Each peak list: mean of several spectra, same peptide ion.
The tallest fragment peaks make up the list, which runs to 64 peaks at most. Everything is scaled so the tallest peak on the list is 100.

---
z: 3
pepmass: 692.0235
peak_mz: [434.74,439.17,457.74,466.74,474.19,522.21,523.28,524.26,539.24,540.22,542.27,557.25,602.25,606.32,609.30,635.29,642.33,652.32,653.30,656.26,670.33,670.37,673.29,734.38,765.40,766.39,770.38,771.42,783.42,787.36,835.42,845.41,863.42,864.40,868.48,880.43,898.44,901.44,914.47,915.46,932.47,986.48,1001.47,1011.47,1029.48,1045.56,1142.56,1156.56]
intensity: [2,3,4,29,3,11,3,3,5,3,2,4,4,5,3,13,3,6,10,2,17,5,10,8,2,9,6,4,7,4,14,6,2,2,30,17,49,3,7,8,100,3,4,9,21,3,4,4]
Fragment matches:
m/z 606.32: y5+
m/z 734.38: y6+ +Q
m/z 835.42: y7+ +T
m/z 932.47: y8+ +P
m/z 466.74: y8++
m/z 1045.56: y9+ +L
m/z 523.28: y9++
m/z 557.25: b5+
m/z 670.33: b6+ +L
m/z 783.42: b7+ +L
m/z 898.44: b8+ +D
m/z 1029.48: b9+ +M
m/z 1142.56: b10+ +L
m/z 670.37: y6-CH4SO+
m/z 771.42: y7-CH4SO+
m/z 868.48: y8-CH4SO+
m/z 914.47: y8-H2O+
m/z 434.74: y8-CH4SO++
m/z 457.74: y8-H2O++
m/z 439.17: b4-NH3+
m/z 539.24: b5-H2O+
m/z 540.22: b5-NH3+
m/z 652.32: b6-H2O+
m/z 653.30: b6-NH3+
m/z 765.40: b7-H2O+
m/z 766.39: b7-NH3+
m/z 880.43: b8-H2O+
m/z 1011.47: b9-H2O+
m/z 642.33: a6+
m/z 1001.47: a9+
m/z 474.19: internal PTQM(+15.99)
m/z 542.27: internal PETTL
m/z 602.25: internal PTQM(+15.99)Q
m/z 673.29: internal PTQM(+15.99)QA
m/z 915.46: y8-H2O+ M+1
Best match: QPETTLLDMLPTQM(+15.99)QAIK, 99%
Modifications: oxidation on M14; Chemical formula: C89H152N22O30S2; Explained intensity: 87%; Backbone bonds with an ion: 9 of 17

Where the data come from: Sample source (organism): Zea mays. Fragmentation type: CID.